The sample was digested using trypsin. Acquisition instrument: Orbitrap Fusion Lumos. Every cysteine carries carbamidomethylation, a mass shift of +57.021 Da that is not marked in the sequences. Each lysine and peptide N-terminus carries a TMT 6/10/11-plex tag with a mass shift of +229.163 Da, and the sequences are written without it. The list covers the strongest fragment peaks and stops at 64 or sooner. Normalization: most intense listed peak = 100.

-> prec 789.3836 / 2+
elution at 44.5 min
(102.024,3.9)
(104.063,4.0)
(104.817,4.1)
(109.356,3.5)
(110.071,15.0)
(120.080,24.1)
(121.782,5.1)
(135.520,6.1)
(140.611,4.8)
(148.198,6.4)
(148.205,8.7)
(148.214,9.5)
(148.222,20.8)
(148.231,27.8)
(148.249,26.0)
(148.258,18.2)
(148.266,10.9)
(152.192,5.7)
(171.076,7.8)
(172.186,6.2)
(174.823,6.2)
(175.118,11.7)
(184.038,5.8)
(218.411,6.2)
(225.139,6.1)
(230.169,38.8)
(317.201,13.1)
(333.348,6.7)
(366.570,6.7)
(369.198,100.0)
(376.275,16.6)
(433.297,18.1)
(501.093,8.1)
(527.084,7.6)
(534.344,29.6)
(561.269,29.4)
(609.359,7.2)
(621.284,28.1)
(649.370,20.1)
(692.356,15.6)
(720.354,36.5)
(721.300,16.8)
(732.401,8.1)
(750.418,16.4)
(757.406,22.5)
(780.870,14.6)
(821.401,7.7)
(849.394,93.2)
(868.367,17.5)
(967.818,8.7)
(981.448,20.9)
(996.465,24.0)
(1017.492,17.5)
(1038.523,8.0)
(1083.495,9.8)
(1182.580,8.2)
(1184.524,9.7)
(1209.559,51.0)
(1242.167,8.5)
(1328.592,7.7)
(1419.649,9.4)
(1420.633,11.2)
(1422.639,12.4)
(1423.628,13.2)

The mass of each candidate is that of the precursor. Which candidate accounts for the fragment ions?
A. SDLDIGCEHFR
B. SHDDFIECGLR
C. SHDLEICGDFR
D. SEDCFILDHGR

Option D, SEDCFILDHGR.

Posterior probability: 0.99
Ions assigned: y3 (369.198), b8 (1209.559), cleaved tag (230.169), b3 (561.269), imm F (120.080), b6 (981.448), b5 (868.367), y8 (1017.492), b4 (721.300), imm H (110.071), prec-NH3^2+ (780.870), b1 (317.201), y1 (175.118)